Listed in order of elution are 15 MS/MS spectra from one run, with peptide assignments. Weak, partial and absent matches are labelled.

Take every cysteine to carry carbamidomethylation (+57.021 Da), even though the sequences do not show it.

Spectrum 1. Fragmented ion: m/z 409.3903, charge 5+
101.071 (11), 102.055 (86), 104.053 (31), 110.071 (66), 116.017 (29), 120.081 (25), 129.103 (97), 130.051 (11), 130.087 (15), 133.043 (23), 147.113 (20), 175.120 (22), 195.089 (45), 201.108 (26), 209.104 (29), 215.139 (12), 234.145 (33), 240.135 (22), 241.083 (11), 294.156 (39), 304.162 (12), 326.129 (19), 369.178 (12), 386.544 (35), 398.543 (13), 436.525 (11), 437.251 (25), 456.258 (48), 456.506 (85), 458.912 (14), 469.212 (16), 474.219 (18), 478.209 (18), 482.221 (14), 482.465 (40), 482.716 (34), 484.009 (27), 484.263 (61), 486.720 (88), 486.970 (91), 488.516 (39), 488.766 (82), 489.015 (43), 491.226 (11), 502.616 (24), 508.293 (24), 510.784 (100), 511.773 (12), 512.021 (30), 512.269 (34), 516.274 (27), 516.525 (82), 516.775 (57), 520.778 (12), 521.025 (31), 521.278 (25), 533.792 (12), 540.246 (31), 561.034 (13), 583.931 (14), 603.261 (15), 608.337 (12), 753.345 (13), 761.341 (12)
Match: VGHMPSTKEEGHDFQESK (fairly high, 95%)
Share of listed intensity explained: 27%; Measured neutral mass: 2041.915 Da
Fragment matches:
147.113,y1+
234.145,y2+
753.345,y6+
474.219,y8++
603.261,y10++
761.341,y13++
540.246,y14+++
583.931,y15+++
294.156,b3+
469.212,b13+++
130.087,y1-NH3+
129.103,a2+
326.129,int(GHM)
101.071,imm(Q)
102.055,imm(E)
104.053,imm(M)
110.071,imm(H)
120.081,imm(F)

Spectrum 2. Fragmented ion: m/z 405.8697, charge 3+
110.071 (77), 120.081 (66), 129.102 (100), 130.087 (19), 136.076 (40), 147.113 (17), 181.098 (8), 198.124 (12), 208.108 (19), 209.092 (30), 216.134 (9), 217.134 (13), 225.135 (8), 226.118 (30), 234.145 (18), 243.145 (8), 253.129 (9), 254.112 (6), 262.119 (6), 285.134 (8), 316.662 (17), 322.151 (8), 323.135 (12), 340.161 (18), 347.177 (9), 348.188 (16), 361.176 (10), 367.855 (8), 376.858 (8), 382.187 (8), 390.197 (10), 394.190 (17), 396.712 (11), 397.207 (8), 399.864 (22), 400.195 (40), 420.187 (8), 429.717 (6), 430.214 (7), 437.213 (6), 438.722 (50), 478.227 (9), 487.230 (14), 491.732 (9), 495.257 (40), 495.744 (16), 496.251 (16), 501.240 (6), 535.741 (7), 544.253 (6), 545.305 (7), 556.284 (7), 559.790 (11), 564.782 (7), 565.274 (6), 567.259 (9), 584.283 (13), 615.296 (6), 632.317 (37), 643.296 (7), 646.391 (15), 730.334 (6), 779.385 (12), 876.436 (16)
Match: N(-17.03)KNPFHFNSK (medium, 65%); else NKN(-17.03)PFHFNSK (very low, 10%)
Measured neutral mass: 1214.587 Da
Fragment matches (top candidate):
147.113,y1+
234.145,y2+
348.188,y3+
495.257,y4+
632.317,y5+
316.662,y5++
779.385,y6+
390.197,y6++
876.436,y7+
438.722,y7++
495.744,y8++
559.790,y9++
226.118,b2+
340.161,b3+
437.213,b4+
584.283,b5+
361.176,b6++
491.732,b8++
129.102,y1-H2O+
130.087,y1-NH3+
216.134,y2-H2O+
478.227,y4-NH3+
429.717,y7-H2O++
487.230,y8-NH3++
208.108,b2-H2O+
209.092,b2-NH3+
322.151,b3-H2O+
323.135,b3-NH3+
420.187,b4-NH3+
567.259,b5-NH3+
198.124,a2+
556.284,a5+
399.864,precursor-H2O+++
400.195,precursor-NH3+++
243.145,int(KN)
262.119,int(FN)
285.134,int(FH)
382.187,int(PFH)
643.296,int(PFHFN)
730.334,int(PFHFNS)
110.071,imm(H)
120.081,imm(F)

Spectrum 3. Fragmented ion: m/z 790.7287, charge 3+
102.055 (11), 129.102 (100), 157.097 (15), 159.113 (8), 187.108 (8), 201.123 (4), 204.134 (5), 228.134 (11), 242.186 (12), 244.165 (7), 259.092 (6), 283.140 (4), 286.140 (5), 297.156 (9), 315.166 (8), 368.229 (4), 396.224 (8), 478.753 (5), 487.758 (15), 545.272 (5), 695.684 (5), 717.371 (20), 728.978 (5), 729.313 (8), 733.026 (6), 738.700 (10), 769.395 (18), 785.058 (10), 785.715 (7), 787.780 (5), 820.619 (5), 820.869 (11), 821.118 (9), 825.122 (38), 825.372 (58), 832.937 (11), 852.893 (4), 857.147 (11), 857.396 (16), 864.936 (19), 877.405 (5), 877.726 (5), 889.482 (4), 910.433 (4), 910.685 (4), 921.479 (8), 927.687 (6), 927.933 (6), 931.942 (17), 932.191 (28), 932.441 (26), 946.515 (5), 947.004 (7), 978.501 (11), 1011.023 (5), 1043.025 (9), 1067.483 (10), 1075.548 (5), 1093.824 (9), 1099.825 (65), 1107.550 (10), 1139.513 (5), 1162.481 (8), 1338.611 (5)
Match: GVEENICTM(+15.99)KLHENIARPSR (medium, 80%); else GVEENICTMKLHENIARP(+15.99)SR (very low, 5%)
Measured neutral mass: 2369.164 Da
Fragment matches (top candidate):
864.936,y14++
921.479,y15++
978.501,y16++
1043.025,y17++
695.684,y17+++
1107.550,y18++
738.700,y18+++
157.097,b2+
286.140,b3+
832.937,y14-CH4SO++
889.482,y15-CH4SO++
1011.023,y17-CH4SO++
1075.548,y18-CH4SO++
129.102,a2+
769.395,precursor-CH4SO+++
785.058,precursor-NH3+++
102.055,imm(E)

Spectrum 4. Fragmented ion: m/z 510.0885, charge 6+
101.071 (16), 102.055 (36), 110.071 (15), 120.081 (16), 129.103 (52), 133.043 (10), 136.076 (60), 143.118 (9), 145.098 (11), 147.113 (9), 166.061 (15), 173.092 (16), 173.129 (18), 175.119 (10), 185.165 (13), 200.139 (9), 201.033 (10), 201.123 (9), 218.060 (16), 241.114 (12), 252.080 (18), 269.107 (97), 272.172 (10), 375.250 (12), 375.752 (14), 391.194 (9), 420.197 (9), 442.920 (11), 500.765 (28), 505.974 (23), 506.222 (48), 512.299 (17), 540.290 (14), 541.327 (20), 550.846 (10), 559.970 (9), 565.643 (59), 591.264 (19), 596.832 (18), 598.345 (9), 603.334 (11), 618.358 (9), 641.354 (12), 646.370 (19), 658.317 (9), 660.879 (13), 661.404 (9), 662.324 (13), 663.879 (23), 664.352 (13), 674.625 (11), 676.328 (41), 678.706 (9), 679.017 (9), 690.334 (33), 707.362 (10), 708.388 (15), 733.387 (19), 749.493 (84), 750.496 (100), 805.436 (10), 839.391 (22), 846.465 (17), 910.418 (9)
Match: GCETRN(+0.98)GVEENICTLKLHENIARPSR picked at isotope +1 (medium, 75%); else GCETRNGVEEN(+0.98)ICTLKLHENIARPSR picked at isotope +1 (very low, 15%)
Measured neutral mass: 3054.487 Da (M+1 peak)
Fragment matches (top candidate):
175.119,y1+
540.290,y9++
596.832,y10++
660.879,y11++
512.299,y13+++
565.643,y14+++
603.334,y15+++
641.354,y16+++
218.060,b2+
102.055,imm(E)
110.071,imm(H)
133.043,imm(C(cam))

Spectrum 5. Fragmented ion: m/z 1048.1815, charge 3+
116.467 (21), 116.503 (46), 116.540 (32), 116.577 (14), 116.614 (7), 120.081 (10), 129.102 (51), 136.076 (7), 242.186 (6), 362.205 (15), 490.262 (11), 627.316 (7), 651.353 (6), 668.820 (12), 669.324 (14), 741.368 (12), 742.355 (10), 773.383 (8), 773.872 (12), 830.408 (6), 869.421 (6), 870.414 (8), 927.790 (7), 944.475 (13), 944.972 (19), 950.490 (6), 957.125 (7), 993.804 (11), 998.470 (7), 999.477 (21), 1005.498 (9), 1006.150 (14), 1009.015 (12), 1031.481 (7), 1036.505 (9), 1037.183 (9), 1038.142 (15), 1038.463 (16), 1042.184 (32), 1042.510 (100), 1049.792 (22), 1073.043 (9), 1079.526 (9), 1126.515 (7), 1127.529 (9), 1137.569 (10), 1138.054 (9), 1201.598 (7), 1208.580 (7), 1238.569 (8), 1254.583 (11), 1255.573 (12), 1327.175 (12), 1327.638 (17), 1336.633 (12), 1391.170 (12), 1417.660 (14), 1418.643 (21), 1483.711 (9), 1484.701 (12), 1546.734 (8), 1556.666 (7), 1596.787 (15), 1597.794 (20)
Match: RFYLAGNQEQEFLKYQ(+0.98)QEQGGHQSQK (low, 60%); else RFYLAGNQEQEFLKYQQ(+0.98)EQGGHQSQK (very low, 20%)
Measured neutral mass: 3141.523 Da
Fragment matches (top candidate):
362.205,y3+
490.262,y4+
627.316,y5+
741.368,y7+
869.421,y8+
998.470,y9+
1126.515,y10+
1255.573,y11+
1418.643,y12+
1546.734,y13+
773.872,y13++
830.408,y14++
651.353,b5+
950.490,b8+
1079.526,b9+
1336.633,b11+
668.820,b11++
1483.711,b12+
742.355,b12++
1596.787,b13+
944.475,b15++
1073.043,b17++
1391.170,b23++
129.102,y1-H2O+
1484.701,y25-H2O++
1042.184,precursor-H2O+++
1042.510,precursor-NH3+++
242.186,int(LK)
120.081,imm(F)
136.076,imm(Y)
669.324,b11++ M+1
944.972,b15++ M+1
1597.794,b13+ M+1

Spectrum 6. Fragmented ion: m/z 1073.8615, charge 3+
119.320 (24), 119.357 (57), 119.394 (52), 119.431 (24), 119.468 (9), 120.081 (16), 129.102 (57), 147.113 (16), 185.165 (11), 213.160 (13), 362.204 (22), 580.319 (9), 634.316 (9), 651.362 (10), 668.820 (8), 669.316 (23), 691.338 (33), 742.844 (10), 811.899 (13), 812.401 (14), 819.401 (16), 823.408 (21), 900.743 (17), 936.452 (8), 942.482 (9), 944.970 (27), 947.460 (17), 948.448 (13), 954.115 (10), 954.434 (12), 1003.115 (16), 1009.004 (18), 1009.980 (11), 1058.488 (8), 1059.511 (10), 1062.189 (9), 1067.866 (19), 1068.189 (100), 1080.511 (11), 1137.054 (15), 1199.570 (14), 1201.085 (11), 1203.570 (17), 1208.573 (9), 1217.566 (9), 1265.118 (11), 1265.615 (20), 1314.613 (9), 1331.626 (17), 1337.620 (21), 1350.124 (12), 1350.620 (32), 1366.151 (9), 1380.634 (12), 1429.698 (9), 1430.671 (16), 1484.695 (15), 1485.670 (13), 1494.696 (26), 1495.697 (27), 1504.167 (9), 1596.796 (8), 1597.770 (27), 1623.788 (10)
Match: RFYLAGN(+0.98)QEQEFLKYQQQQQGGSQSQK (fairly high, 95%)
Share of listed intensity explained: 61%; Measured neutral mass: 3218.563 Da
Fragment matches:
147.113,y1+
362.204,y3+
634.316,y6+
691.338,y7+
819.401,y8+
947.460,y9+
1203.570,y11+
1331.626,y12+
1494.696,y13+
811.899,y14++
580.319,b4+
651.362,b5+
823.408,b7+
1080.511,b9+
1208.573,b10+
1337.620,b11+
669.316,b11++
1484.695,b12+
742.844,b12++
1597.770,b13+
944.970,b15++
1009.004,b16++
1137.054,b18++
1201.085,b19++
1265.118,b20++
1429.698,b24++
129.102,y1-H2O+
1058.488,y10-NH3+
1314.613,y12-NH3+
936.452,b15-NH3++
1067.866,precursor-H2O+++
1068.189,precursor-NH3+++
120.081,imm(F)
812.401,y14++ M+1
1265.615,b20++ M+1
1495.697,y13+ M+1

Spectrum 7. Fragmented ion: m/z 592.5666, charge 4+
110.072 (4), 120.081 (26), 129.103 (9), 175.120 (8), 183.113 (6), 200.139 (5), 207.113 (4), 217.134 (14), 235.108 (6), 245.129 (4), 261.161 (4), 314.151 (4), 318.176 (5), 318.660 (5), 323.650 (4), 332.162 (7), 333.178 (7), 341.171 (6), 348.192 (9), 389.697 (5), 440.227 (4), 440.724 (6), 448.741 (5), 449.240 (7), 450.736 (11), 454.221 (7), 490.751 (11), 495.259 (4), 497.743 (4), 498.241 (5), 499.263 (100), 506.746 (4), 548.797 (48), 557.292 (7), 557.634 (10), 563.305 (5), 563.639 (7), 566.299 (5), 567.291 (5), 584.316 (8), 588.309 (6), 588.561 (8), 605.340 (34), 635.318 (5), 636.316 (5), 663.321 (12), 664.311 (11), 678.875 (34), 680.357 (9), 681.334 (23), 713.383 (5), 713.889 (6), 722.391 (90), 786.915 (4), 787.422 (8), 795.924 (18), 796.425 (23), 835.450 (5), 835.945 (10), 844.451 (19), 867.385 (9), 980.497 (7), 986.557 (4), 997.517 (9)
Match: none found
Measured neutral mass: 2366.237 Da

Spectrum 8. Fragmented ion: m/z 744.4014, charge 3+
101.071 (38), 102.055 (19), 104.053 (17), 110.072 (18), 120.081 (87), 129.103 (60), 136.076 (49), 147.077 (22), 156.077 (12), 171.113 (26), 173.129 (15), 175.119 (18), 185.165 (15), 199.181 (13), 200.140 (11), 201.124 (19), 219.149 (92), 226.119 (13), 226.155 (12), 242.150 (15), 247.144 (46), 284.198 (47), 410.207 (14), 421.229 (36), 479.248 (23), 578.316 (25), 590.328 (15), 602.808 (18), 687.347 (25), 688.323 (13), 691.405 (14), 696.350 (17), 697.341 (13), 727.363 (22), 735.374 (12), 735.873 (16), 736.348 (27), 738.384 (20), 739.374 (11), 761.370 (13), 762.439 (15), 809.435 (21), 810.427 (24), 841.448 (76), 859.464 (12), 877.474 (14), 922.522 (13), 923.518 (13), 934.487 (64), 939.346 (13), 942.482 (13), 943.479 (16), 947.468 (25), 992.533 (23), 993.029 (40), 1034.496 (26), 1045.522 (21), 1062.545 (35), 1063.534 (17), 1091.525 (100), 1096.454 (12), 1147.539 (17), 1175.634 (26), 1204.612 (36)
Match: FVPKQPN(+0.98)MILQGDAIVTSSGK (low, 40%); else FVPKQPNMILQGDAIVTSSGK picked at isotope +1 (low, 40%); else FVPKQ(+0.98)PNMILQGDAIVTSSGK (very low, 15%)
Measured neutral mass: 2230.182 Da
Fragment matches (top candidate):
479.248,y5+
578.316,y6+
691.405,y7+
762.439,y8+
877.474,y9+
934.487,y10+
1062.545,y11+
1175.634,y12+
993.029,y19++
247.144,b2+
943.479,b8+
735.374,b13++
129.103,y1-H2O+
859.464,y9-H2O+
1045.522,y11-NH3+
219.149,a2+
738.384,precursor-H2O+++
284.198,int(AIV)
697.341,int(PKQPN(+0.98)M)
101.071,imm(Q)
104.053,imm(M)
120.081,imm(F)
735.873,b13++ M+1

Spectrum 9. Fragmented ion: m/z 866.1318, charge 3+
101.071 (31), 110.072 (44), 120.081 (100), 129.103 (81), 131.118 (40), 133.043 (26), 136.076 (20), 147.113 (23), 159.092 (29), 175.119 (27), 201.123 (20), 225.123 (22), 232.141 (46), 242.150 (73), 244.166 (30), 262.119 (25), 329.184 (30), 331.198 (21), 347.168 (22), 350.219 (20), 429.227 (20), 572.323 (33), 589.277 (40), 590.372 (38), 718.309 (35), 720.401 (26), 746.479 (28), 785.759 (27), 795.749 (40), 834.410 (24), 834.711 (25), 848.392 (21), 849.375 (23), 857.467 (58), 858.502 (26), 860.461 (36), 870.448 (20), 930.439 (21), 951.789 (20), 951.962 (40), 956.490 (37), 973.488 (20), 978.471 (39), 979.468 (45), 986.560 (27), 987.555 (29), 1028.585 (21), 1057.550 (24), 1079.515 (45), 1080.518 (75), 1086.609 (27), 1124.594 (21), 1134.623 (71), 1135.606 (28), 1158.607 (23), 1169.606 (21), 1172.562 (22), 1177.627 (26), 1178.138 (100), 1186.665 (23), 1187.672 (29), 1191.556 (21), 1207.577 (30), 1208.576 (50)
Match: LQSPDDERKQ(+0.98)IVTVEGGLSVISPK (low, 45%); else LQSPDDER(+0.98)KQIVTVEGGLSVISPK (very low, 5%)
Measured neutral mass: 2595.374 Da
Fragment matches (top candidate):
147.113,y1+
244.166,y2+
331.198,y3+
986.560,y10+
1186.665,y12+
1028.585,y19++
1134.623,y21++
1178.138,y22++
785.759,y22+++
242.150,b2+
329.184,b3+
870.448,b15++
129.103,y1-H2O+
1169.606,y22-NH3++
225.123,b2-NH3+
1124.594,b21-H2O++
860.461,precursor-NH3+++
101.071,imm(Q)
987.555,y10+ M+1
1187.672,y12+ M+1

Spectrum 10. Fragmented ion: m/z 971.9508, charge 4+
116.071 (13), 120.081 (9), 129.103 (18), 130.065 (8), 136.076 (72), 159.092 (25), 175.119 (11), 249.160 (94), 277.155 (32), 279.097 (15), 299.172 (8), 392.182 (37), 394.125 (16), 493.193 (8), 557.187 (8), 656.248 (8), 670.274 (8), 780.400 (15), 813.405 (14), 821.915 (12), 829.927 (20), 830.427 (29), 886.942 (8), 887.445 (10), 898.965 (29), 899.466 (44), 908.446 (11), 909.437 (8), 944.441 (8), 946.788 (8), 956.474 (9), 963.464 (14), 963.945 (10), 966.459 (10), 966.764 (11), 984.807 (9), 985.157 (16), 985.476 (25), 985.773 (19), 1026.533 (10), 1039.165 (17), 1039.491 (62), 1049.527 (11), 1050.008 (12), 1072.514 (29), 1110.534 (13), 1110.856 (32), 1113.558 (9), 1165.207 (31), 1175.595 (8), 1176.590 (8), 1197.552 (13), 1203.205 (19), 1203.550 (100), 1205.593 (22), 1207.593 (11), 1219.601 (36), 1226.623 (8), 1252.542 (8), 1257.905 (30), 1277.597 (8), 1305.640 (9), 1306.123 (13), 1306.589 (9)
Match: IYDYDVYN(+0.98)DLGDPDKGEN(+0.98)HARPVLGGNDTFPYPR (low, 45%); else IYDYDVYNDLGDPDKGEN(+0.98)HARPVLGGNDTFPYPR picked at isotope +1 (low, 40%)
Measured neutral mass: 3883.774 Da
Fragment matches (top candidate):
175.119,y1+
780.400,y6+
830.427,y15++
898.965,y16++
956.474,y17++
1049.527,y19++
1113.558,y20++
1219.601,y22++
813.405,y22+++
1305.640,y24++
908.446,y25+++
946.788,y26+++
1039.491,y28+++
1072.514,y29+++
1110.856,y30+++
1165.207,y31+++
1203.550,y32+++
1257.905,y33+++
277.155,b2+
392.182,b3+
670.274,b5+
821.915,y15-NH3++
249.160,a2+
279.097,int(YD)
394.125,int(DYD)
493.193,int(DYDV)
557.187,int(YDYD)
120.081,imm(F)
136.076,imm(Y)
899.466,y16++ M+1

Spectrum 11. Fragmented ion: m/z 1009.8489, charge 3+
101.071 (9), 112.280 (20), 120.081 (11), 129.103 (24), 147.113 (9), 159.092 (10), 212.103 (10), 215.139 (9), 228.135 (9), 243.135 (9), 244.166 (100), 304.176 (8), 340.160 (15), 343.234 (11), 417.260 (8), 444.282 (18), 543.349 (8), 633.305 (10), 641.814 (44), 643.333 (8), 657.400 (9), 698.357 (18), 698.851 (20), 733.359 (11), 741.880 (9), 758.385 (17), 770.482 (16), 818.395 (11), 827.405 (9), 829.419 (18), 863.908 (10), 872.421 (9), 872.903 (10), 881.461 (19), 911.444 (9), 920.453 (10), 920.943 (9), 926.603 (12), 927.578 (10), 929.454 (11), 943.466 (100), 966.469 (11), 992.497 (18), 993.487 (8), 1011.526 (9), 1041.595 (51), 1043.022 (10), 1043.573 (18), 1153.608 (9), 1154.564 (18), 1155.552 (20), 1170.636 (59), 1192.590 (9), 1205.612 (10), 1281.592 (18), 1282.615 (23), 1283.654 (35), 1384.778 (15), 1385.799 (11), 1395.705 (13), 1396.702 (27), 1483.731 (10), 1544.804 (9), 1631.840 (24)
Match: FRLPEDANPNQISCTLENGVLN(+0.98)VTVPK picked at isotope +1 (medium, 75%); else FRLPEDANPN(+0.98)QISCTLEN(+0.98)GVLNVTVPK (very low, 10%)
Measured neutral mass: 3026.525 Da (M+1 peak)
Fragment matches (top candidate):
147.113,y1+
244.166,y2+
343.234,y3+
444.282,y4+
543.349,y5+
1041.595,y10+
1170.636,y11+
1384.778,y13+
1544.804,y14+
1631.840,y15+
1192.590,y22++
304.176,b2+
417.260,b3+
758.385,b6+
829.419,b7+
943.466,b8+
1154.564,b10+
1282.615,b11+
641.814,b11++
1395.705,b12+
698.357,b12++
741.880,b13++
872.421,b15++
993.487,b17++
129.103,y1-H2O+
1153.608,y11-NH3+
633.305,b11-NH3++
733.359,b13-NH3++
863.908,b15-NH3++
920.453,b16-NH3++
212.103,int(NP)
215.139,int(TL)
243.135,int(LE)
340.160,int(PNQ)
101.071,imm(Q)
120.081,imm(F)
1396.702,b12+ M+1

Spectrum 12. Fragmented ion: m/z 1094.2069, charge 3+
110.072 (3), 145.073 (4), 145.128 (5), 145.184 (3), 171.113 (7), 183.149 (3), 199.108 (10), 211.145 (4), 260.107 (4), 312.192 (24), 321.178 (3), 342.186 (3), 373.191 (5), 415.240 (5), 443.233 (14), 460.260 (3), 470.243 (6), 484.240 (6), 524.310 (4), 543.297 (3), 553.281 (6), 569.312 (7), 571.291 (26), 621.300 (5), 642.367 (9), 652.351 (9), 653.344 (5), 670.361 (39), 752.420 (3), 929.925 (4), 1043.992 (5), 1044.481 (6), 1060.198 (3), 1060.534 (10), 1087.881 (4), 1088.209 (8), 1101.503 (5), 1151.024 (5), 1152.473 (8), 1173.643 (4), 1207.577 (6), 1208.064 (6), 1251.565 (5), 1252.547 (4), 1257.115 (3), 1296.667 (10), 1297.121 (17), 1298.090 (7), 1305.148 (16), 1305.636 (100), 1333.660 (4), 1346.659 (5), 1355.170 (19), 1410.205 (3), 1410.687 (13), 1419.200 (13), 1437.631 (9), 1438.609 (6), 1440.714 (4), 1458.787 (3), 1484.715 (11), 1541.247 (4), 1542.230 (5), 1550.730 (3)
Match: TPLMQVPVLVDLN(+0.98)GNHLWVNCEQHYSSK picked at isotope +1 (fairly high, 90%)
Share of listed intensity explained: 83%; Measured neutral mass: 3279.599 Da (M+1 peak)
Fragment matches:
321.178,y3+
484.240,y4+
621.300,y5+
1152.473,y9+
1251.565,y10+
1437.631,y11+
1550.730,y12+
929.925,y15++
1043.992,y17++
1101.503,y18++
1151.024,y19++
1207.577,y20++
1257.115,y21++
1305.636,y22++
1355.170,y23++
1419.200,y24++
1484.715,y25++
1541.247,y26++
1060.198,y27+++
199.108,b2+
312.192,b3+
443.233,b4+
571.291,b5+
670.361,b6+
1297.121,y22-NH3++
1346.659,y23-NH3++
1410.205,y24-H2O++
1410.687,y24-NH3++
553.281,b5-H2O+
652.351,b6-H2O+
653.344,b6-NH3+
171.113,a2+
415.240,a4+
543.297,a5+
642.367,a6+
1087.881,precursor-H2O+++
1088.209,precursor-NH3+++
183.149,int(PL-CO)
211.145,int(PL)
260.107,int(MQ)
342.186,int(PLM)
373.191,int(LMQ)
470.243,int(PLMQ)
524.310,int(PVLVD)
569.312,int(PLMQV)
110.072,imm(H)
1060.534,y27+++ M+1

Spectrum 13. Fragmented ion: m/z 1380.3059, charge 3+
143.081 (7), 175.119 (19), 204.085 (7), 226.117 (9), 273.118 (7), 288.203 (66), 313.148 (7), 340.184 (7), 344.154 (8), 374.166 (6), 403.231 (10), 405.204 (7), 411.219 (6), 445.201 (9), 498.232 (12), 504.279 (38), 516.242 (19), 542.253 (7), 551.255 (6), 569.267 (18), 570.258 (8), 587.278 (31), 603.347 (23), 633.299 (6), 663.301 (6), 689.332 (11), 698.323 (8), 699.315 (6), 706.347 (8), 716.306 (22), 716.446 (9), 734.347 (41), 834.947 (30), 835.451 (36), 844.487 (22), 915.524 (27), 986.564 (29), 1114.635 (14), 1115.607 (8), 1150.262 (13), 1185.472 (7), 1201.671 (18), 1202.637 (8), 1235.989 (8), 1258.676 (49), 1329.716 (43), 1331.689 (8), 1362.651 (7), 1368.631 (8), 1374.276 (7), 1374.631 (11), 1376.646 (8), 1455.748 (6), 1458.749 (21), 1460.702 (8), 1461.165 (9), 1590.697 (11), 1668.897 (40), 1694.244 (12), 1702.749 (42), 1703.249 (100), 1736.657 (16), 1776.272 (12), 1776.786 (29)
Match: AATSGQAFPQCVFDHWDMMSSDPLEAGSQAAQLVTDIR picked at isotope +1 (low, 55%); else AATSGQAFPQ(+0.98)CVFDHWDMMSSDPLEAGSQAAQLVTDIR (very low, 30%)
Measured neutral mass: 4137.896 Da (M+1 peak)
Fragment matches (top candidate):
175.119,y1+
288.203,y2+
403.231,y3+
504.279,y4+
603.347,y5+
844.487,y7+
915.524,y8+
986.564,y9+
1114.635,y10+
1258.676,y12+
1329.716,y13+
1458.749,y14+
1668.897,y16+
834.947,y16++
1702.749,y30++
143.081,b2+
516.242,b6+
587.278,b7+
734.347,b8+
1694.244,y30-NH3++
226.117,b3-H2O+
313.148,b4-H2O+
498.232,b6-H2O+
569.267,b7-H2O+
570.258,b7-NH3+
706.347,a8+
1374.276,precursor-NH3+++
273.118,int(SGQ)
340.184,int(PLE)
344.154,int(SGQA)
374.166,int(TSGQ)
835.451,y16++ M+1
1703.249,y30++ M+1

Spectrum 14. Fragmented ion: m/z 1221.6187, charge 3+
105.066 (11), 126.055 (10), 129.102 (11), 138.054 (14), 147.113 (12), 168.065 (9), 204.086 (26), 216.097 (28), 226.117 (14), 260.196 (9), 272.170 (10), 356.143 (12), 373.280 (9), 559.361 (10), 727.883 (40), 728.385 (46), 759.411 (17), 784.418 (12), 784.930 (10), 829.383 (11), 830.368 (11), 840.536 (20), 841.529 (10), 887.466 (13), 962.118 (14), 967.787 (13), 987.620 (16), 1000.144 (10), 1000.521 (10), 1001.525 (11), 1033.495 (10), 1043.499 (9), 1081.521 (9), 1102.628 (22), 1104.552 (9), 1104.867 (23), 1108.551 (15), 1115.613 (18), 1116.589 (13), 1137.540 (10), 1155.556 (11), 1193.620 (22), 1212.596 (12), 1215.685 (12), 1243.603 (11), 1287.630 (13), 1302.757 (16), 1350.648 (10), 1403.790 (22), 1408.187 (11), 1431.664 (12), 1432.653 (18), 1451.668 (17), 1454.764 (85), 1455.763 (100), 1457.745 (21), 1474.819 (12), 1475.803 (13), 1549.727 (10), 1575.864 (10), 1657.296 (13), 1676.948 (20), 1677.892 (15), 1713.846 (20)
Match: QNIGQNSSPDIYN(+0.98)PQAGSITTATSLDFPALWLLK picked at isotope +1 (low, 50%); else QNIGQ(+0.98)NSSPDIYNPQAGSITTATSLDFPALWLLK picked at isotope +1 (very low, 15%); else Q(+0.98)NIGQNSSPDIYN(+0.98)PQAGSITTATSLDFPALWLLK (very low, 5%); else QNIGQN(+0.98)SSPDIYN(+0.98)PQAGSITTATSLDFPALWLLK (very low, 5%)
Measured neutral mass: 3661.834 Da (M+1 peak)
Fragment matches (top candidate):
147.113,y1+
260.196,y2+
373.280,y3+
559.361,y4+
840.536,y7+
987.620,y8+
1102.628,y9+
1302.757,y11+
1403.790,y12+
1474.819,y13+
1575.864,y14+
1676.948,y15+
1115.613,y21++
829.383,b8+
1432.653,b13+
129.102,y1-H2O+
1137.540,b11-NH3+
216.097,int(AGS)

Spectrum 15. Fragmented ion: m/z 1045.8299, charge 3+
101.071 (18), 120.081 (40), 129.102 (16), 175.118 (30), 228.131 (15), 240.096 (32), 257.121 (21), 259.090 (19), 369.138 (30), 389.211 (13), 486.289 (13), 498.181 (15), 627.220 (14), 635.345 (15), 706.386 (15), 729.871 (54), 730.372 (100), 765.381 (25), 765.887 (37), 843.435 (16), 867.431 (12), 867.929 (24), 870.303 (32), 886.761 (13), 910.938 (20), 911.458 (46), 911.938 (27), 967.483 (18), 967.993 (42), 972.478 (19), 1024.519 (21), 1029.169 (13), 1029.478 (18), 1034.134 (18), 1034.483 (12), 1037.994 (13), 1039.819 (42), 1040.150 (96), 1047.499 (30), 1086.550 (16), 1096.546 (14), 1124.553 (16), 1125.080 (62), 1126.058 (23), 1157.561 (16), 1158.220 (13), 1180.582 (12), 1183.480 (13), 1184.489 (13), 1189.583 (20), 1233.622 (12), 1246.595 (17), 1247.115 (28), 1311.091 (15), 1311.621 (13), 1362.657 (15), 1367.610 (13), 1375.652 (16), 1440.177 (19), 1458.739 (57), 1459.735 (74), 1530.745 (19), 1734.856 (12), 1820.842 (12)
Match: unknown
Measured neutral mass: 3134.468 Da

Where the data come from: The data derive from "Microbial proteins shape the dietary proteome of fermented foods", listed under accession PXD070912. Bead-beating lysis in 5% SDS, S-Trap digestion with trypsin, 1 µg peptides on 75 cm PepMap C18 nanoLC, 140 min gradient, Orbitrap Exploris 480 DDA top-15. Conditions of this sample: material: tempeh; extract: SDS lysate, S-Trap tryptic peptides. Proteolysis was carried out with trypsin. Tandem mass spectra were obtained on Orbitrap Exploris 480 by means of HCD fragmentation.